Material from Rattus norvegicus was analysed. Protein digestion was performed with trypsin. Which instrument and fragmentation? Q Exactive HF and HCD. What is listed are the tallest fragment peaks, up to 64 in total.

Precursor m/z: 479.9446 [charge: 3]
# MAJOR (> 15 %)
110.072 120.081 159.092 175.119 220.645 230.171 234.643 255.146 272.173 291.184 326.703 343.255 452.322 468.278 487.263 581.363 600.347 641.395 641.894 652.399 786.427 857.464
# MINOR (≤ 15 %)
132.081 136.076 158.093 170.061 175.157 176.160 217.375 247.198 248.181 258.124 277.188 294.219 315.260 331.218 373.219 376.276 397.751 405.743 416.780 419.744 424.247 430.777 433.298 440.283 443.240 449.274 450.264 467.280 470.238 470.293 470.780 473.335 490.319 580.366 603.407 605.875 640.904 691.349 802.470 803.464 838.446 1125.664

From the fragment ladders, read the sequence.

The precursor's neutral mass is 1436.812 Da, given m/z 479.9446 and charge 3+.

The y series is read from the C-terminus and starts from water plus a proton (19.018):
y1 175.119: +156.101 = R
y2 272.173: +97.054 = P
y3 373.219: +101.046 = T
y4 487.263: +114.044 = N
y5 600.347: +113.084 = L/I
y6 786.427: +186.080 = W
y7 857.464: +71.037 = A
From the final y ion to the whole peptide (MH+): 580.36 = residues left unassigned

b series from the N-terminal end, starting value H+ (1.007):
b1 331.218: +330.211 = T with the terminal +229.16
b2 468.278: +137.060 = H
b3 581.363: +113.085 = L/I
b4 652.399: +71.036 = A

[+229.1629]-THLAWINTPR is the matched peptide, and its calculated mass is 1436.809 Da. Telling L from I takes more than these masses.

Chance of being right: 0.99
Annotated peaks:
468.28	b2
159.09	Imm-W
487.26	y4
786.43	y6
600.35	y5
230.17	whole tag
652.40	b4
291.18	b3^2
857.46	y7
110.07	Imm-H
234.64	b2^2
255.15	y2-NH3
326.70	b4^2
175.12	y1
581.36	b3
272.17	y2
331.22	b1
440.28	a2
373.22	y3
450.26	b2-H2O
258.12	int(AW)
419.74	b5^2
470.24	y4-NH3
158.09	y1-NH3
467.28	b6-H2O^2